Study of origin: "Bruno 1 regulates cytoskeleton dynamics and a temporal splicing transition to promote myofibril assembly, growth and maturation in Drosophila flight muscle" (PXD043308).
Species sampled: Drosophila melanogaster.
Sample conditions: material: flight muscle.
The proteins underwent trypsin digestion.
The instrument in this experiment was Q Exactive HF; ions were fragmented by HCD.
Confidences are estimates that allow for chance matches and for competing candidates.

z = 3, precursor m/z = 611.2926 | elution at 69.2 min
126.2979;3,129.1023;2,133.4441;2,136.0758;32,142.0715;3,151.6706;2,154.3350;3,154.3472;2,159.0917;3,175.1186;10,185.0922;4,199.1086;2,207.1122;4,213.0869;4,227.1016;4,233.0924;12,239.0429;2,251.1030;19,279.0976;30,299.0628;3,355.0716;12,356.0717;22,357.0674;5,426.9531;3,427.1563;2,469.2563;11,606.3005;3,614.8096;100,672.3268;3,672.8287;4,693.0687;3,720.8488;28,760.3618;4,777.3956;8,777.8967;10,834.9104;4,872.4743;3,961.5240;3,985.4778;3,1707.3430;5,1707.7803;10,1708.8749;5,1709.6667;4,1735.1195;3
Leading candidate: YDLPDPEVYRDFFR
Assignment confidence: very strong
Chemical formula: C86H118N20O25
Error: -0.9 ppm
Residues the ladder does not order: P6-D11
Fragment matches: Imm-Y = 136.0758, y1 = 175.1186, int PD-CO = 185.0922, int PE-CO = 199.1086, int PD = 213.0869, int PE = 227.1016, a2 = 251.1030, b2 = 279.0976, y3 = 469.2563, y9-NH3++ = 606.3005, y9++ = 614.8096, y10++ = 672.3268, y10++ isotope = 672.8287, y11++ = 720.8488, int PEVYRD = 760.3618, y12++ = 777.3956, y12++ isotope = 777.8967, y13++ = 834.9104, y7-NH3 = 985.4778